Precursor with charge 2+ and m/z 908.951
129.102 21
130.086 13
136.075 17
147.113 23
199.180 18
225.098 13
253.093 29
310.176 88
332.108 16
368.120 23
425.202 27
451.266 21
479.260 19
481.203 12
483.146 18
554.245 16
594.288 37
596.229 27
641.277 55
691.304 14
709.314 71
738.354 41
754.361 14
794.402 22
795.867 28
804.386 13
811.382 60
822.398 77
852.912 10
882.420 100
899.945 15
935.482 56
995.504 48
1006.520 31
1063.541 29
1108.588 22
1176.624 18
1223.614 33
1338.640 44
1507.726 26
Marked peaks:
147.11,y1 +K
310.18,y2 +Y
425.20,y3 +D
554.25,y4 +E
641.28,y5 +S
754.36,y6 +L
811.38,y7 +G
882.42,y8 +A
995.50,y9 +I
1108.59,y10 +L
1223.61,y11 +D
1338.64,y12 +D
738.35,y13 2+ +H
795.87,y14 2+ +D
479.26,b4
594.29,b5 +D
709.31,b6 +D
822.40,b7 +L
935.48,b8 +I
1006.52,b9 +A
1063.54,b10 +G
1176.62,b11 +L
1507.73,b14 +SED
129.10,y1-H2O
130.09,y1-NH3
691.30,b6-H2O
804.39,b7-H2O
199.18,a2
451.27,a4
794.40,a7
899.95,prec-H2O 2+
225.10,DH-CO internal
253.09,DH internal
332.11,SED internal
368.12,DHD internal
481.20,LDHD internal
483.15,DHDD internal
136.08,imm. Y
Peptide matches:
- LLDHDDLIAGLSEDYK - 0.99
Elemental formula: C80H125N19O29 | Theoretical neutral mass: 1815.8891 Da | Bonds covered: 14 of 15 | Neutral mass: 1815.887 Da

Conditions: The sample was obtained from Segatella baroniae B14. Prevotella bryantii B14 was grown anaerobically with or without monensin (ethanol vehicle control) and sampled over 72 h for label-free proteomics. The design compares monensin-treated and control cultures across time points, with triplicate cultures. Sample details: strain: B14; material: cells; medium: M2-B. For digestion, trypsin was used. Instrument: Q Exactive HF; fragmentation: HCD.